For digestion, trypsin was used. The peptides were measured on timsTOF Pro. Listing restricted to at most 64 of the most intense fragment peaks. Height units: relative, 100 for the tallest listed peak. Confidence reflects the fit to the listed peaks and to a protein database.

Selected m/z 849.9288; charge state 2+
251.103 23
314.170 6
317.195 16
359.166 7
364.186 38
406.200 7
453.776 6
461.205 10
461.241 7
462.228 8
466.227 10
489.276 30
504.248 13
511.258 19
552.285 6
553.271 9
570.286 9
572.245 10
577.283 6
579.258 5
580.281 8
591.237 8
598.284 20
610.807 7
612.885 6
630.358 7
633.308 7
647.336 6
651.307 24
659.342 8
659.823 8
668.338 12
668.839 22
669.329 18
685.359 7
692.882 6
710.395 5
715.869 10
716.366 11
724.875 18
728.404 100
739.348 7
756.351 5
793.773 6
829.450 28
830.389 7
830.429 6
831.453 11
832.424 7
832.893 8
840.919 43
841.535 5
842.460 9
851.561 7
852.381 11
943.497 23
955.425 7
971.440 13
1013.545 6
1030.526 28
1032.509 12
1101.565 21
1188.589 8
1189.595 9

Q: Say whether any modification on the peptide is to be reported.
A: No.

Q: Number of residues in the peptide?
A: Its length is 17 residues.

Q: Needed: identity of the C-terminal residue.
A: The residue is arginine (R).

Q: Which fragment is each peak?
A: 317.195 -> y3 +AAR | 489.276 -> y5 +TA | 728.404 -> y8 +PAA | 829.450 -> y9 +T | 943.497 -> y10 +N | 1030.526 -> y11 +S | 1101.565 -> y12 +A | 1188.589 -> y13 +S | 668.338 -> y14(2+) +F | 724.875 -> y15(2+) +I | 251.103 -> b2 +SY | 364.186 -> b3 +I | 511.258 -> b4 +F | 598.284 -> b5 +S | 669.329 -> b6 +A | 756.351 -> b7 +S | 971.440 -> b9 +NT | 710.395 -> y8-H2O | 659.342 -> y14-H2O(2+) | 659.823 -> y14-NH3(2+) | 715.869 -> y15-H2O(2+) | 716.366 -> y15-NH3(2+) | 580.281 -> b5-H2O | 651.307 -> b6-H2O | 852.381 -> b8-H2O | 840.919 -> p-H2O(2+) | 1189.595 -> y13 13C

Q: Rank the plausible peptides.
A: SYIFSASNTPAATAAAR
Certainty: 99%